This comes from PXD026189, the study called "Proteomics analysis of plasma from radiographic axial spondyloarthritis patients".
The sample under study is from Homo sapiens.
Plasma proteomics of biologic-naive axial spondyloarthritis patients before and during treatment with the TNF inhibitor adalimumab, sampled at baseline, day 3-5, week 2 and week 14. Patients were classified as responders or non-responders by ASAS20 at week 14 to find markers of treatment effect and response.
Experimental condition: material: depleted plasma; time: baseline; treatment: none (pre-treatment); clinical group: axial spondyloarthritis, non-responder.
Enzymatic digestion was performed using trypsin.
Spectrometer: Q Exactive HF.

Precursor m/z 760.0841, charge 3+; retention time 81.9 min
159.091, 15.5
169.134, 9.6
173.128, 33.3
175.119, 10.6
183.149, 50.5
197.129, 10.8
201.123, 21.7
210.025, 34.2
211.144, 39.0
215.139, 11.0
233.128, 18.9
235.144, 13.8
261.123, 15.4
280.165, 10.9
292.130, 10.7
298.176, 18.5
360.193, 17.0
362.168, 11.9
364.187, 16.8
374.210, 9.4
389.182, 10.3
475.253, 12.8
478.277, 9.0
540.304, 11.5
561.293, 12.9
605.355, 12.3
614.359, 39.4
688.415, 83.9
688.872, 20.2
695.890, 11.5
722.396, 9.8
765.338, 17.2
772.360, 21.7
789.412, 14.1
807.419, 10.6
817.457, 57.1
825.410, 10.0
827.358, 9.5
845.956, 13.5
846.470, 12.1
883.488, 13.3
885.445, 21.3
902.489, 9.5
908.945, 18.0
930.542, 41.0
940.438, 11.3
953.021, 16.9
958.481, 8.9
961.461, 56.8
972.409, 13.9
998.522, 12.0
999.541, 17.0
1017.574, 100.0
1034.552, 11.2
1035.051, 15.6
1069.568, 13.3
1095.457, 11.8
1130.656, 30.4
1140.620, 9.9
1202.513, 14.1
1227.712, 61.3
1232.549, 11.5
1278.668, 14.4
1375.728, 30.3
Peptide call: LPYTIITTPPLKDFSLW[+15.9949]EK
ID confidence: moderate
Measured neutral mass: 2277.230 Da
Peak assignments: 159.091 = Imm-W | 183.149 = a2 | 211.144 = b2 | 362.168 = int(PYT) | 374.210 = b3 | 475.253 = b4 | 789.412 = y13++ | 825.410 = y6 | 845.956 = y14++ | 902.489 = y15++ | 940.438 = y7 | 953.021 = y16++ | 1034.552 = y17++ | 1035.051 = y17++ isotope | 1278.668 = y10 | 1375.728 = y11